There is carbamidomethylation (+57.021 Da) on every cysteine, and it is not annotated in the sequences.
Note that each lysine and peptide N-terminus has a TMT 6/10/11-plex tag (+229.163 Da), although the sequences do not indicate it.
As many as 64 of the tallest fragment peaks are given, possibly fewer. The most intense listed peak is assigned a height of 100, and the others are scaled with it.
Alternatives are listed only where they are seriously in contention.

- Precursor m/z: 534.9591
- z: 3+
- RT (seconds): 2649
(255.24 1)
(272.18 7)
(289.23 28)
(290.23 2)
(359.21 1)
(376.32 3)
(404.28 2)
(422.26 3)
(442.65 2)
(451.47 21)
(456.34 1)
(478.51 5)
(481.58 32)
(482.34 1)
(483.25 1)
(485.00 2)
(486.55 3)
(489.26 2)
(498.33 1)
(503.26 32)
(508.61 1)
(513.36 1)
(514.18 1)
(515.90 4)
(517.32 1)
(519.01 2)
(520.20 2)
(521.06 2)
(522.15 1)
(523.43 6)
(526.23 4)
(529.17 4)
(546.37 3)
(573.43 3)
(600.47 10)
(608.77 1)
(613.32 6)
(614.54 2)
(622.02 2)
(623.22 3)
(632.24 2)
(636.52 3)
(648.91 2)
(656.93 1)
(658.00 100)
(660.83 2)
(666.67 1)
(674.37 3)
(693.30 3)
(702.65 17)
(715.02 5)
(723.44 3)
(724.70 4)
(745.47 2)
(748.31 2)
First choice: TIEELRLDDNR
Confidence: likely, 65%
Other possibilities: TLEELRLDDNR (long shot, 35%)
I/L variants: identical fragment masses.
Observed mass: 1601.855 Da
What each peak is (best match): 289.23 -> y2, 404.28 -> y3, 451.47 -> y7^2+, 515.90 -> y8^2+, 573.43 -> b3, 702.65 -> b4, 486.55 -> b6^2+, 600.47 -> b8^2+, 658.00 -> b9^2+, 715.02 -> b10^2+, 272.18 -> y2-NH3

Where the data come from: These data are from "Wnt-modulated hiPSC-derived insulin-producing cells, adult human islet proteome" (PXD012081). Organism: Homo sapiens. Conditions of this sample: run type: fraction series; material: hiPSC-derived pancreatic endocrine cells and adult pancreatic islets (mixed in TMT pool); extract: basic pH reversed-phase peptide fraction. Protease: trypsin. Mass spectrometer Orbitrap Fusion, fragmentation CID. Fragment tolerance: 0.5 m/z.